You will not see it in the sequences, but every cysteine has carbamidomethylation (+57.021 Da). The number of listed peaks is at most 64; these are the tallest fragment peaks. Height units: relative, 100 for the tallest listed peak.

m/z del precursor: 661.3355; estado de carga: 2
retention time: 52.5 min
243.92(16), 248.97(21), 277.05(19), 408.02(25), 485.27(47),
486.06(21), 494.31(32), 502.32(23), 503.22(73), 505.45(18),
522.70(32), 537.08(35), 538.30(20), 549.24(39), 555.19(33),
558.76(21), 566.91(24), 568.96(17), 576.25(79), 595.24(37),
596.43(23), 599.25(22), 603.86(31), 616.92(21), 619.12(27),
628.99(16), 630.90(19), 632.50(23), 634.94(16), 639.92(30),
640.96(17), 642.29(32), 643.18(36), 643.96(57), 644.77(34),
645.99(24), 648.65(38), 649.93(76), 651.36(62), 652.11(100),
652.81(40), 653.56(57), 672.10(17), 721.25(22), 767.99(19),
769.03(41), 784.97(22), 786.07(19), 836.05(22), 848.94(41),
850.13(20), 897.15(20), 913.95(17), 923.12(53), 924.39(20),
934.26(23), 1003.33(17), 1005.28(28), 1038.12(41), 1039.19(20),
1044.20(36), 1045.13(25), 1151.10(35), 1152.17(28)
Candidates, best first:
* VALDSDALEFGGK - secure
Chemical formula: C58H92N14O21
Error: +0.2 ppm
Matched intensity: 30%
Backbone bonds with an ion: 8 of 12
What each peak is:
243.92: y(3)-NH3
408.02: y(4)
537.08: y(5)
576.25: y(11) 2+
649.93: y(6)
652.11: prec-H2O 2+
672.10: b(7)
721.25: y(7)
784.97: b(8)
836.05: y(8)
913.95: b(9)
923.12: y(9)
1038.12: y(10)
1039.19: y(10) isotope
1151.10: y(11)
1152.17: y(11) isotope

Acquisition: The digestion used trypsin. Fragment ions were generated by CID. Low-resolution MS/MS; allow 0.5 m/z on fragment masses.